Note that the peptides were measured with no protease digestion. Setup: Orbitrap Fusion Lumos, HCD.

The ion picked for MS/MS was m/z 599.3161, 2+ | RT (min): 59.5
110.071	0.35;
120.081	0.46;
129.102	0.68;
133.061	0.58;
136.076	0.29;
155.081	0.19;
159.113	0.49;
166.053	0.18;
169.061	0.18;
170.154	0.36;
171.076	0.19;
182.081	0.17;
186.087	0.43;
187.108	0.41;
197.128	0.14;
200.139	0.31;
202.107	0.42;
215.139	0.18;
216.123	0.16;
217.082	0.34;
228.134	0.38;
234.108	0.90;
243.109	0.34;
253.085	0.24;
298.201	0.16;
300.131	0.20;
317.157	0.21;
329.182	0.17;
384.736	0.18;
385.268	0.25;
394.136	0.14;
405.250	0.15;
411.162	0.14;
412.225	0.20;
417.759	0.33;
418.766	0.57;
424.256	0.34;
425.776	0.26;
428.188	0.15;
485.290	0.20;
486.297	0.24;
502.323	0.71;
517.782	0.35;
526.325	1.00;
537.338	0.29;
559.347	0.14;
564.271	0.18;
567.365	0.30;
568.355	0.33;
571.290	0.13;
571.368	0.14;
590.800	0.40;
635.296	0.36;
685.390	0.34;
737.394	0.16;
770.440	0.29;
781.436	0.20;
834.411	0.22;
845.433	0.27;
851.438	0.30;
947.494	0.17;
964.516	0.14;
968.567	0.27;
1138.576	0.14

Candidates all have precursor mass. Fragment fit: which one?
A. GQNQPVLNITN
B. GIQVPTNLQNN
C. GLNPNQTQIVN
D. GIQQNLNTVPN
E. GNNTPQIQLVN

Candidate A. Number of matched b and y ions: 9 for A, 1 for B, 1 for C, 2 for D and 1 for E.

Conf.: 0.99
Fragment matches: 234.11 (y2), 133.06 (y1), 186.09 (b2), 590.80 (p-NH3++), 424.26 (int PVLN), 217.08 (y2-NH3), 851.44 (b8), 537.34 (int PVLNI), 770.44 (y7), 834.41 (b8-NH3), 300.13 (b3), 169.06 (b2-NH3), 947.49 (b9-NH3), 329.18 (y3-H2O), 737.39 (b7), 428.19 (b4), 411.16 (b4-NH3), 964.52 (b9)